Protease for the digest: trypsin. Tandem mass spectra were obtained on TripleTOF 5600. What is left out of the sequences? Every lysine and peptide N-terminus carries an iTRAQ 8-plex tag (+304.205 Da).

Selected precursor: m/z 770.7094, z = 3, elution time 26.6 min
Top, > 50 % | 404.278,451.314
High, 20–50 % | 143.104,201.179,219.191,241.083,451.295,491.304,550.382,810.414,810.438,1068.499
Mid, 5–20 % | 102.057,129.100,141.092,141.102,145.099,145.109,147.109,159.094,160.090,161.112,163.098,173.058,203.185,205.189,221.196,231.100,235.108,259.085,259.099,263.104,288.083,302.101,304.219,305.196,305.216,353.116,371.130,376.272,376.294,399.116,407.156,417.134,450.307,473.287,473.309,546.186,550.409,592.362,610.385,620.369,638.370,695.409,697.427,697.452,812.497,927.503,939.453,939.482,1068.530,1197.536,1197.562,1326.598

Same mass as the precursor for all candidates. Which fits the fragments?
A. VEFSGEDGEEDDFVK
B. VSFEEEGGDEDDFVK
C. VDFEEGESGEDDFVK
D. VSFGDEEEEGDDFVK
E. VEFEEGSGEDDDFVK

D.

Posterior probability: 99%
Fragment assignments:
451.314  y_1
550.382  y_2
697.452  y_3
812.497  y_4
927.503  y_5
404.278  b_1
491.304  b_2
638.370  b_3
695.409  b_4
810.438  b_5
939.482  b_6
1068.530  b_7
1197.562  b_8
1326.598  b_9
473.309  b_2-H2O
620.369  b_3-H2O
610.385  a_3
235.108  internal SF
263.104  internal DF
288.083  internal GDD
407.156  internal SFGD